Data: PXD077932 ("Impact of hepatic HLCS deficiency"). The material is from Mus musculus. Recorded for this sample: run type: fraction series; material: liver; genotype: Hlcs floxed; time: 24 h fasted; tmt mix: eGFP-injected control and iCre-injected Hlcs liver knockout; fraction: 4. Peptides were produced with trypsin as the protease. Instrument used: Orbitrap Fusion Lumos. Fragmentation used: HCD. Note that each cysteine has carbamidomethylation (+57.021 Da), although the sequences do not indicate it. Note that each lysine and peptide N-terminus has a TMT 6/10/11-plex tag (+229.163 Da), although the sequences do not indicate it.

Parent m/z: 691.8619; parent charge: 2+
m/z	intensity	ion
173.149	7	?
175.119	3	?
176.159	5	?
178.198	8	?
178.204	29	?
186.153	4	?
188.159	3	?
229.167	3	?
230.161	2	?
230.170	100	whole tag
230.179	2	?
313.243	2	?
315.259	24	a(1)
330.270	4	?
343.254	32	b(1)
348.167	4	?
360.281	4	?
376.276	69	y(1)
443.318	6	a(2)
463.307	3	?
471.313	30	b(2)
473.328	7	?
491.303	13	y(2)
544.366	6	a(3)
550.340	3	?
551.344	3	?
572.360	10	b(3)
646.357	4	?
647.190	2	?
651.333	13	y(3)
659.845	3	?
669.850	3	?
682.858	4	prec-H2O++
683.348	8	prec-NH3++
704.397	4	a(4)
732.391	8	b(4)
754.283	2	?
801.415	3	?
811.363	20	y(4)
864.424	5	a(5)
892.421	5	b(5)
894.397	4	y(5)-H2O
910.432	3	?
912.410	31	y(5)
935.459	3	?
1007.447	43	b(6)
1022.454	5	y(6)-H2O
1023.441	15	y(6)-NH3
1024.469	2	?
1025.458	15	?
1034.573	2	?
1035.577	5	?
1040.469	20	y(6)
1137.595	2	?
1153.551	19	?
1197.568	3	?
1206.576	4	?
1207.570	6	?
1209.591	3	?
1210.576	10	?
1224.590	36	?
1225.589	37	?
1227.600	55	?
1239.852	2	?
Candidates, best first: {"LQTCCDK": 0.99}
Modified residues: only the fixed ones; Molecular formula: C51[13C]8H101N13[15N]2O18S2; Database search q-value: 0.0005; Species: Mus musculus